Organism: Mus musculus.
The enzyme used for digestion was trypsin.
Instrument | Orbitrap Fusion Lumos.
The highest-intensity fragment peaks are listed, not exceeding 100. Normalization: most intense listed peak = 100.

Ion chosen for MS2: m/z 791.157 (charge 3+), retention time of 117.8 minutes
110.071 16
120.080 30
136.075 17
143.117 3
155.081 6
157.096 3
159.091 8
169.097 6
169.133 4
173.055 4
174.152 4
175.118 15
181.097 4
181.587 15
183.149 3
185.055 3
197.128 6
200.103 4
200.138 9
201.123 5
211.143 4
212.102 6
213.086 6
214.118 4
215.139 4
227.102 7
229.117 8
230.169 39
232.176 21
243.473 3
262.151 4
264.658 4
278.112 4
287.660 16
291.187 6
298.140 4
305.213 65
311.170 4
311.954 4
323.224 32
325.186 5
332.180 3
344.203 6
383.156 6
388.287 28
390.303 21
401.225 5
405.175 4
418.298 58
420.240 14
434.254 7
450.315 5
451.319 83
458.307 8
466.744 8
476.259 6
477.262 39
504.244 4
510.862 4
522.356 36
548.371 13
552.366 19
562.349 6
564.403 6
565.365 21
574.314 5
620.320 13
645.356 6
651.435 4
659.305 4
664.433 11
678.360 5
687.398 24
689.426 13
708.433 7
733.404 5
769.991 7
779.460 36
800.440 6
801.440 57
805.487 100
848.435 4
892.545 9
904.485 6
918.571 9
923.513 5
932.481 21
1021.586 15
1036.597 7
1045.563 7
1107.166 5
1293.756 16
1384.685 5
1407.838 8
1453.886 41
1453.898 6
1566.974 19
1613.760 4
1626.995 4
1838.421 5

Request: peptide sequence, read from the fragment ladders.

Charge 3+ and m/z 791.157 put the neutral mass of the precursor at 2370.449 Da.

y series, C-terminal end first, starting from the mass of water plus a proton (19.018):
y1 451.319: +432.301 = K(+304.21)
y2 522.356: +71.037 = A
y3 708.433: +186.077 = W
y4 805.487: +97.054 = P
y5 918.571: +113.084 = L/I
What remains between the final y ion and the whole peptide (MH+)? 1452.89 = an unassigned stretch

The b ladder begins at 1.007 (a proton) and is read from the N-terminus:
b1 418.298: +417.291 = L/I with the terminal +304.21
b2 565.365: +147.067 = F
b3 664.433: +99.068 = V
b4 779.460: +115.027 = D
b5 892.545: +113.085 = L/I
b6 1021.586: +129.041 = E
b7 1453.886: +432.300 = K(+304.21)
b8 1566.974: +113.088 = L/I

The assignment is [+304.2071]-IFVDIEK[+304.2071]LPWAK[+304.2071], and calculation gives its mass as 2370.450 Da. The mass differences alone cannot distinguish L from I.

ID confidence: 99%
Fragment annotation:
mz,ion
805.487,y4
451.319,y1
305.213,tag ion
418.298,b1
1453.886,b7
779.460,b4
522.356,y2
120.080,imm(F)
565.365,b2
390.303,a1
1566.974,b8
1021.586,b6
664.433,b3
892.545,b5
918.571,y5
159.091,imm(W)
708.433,y3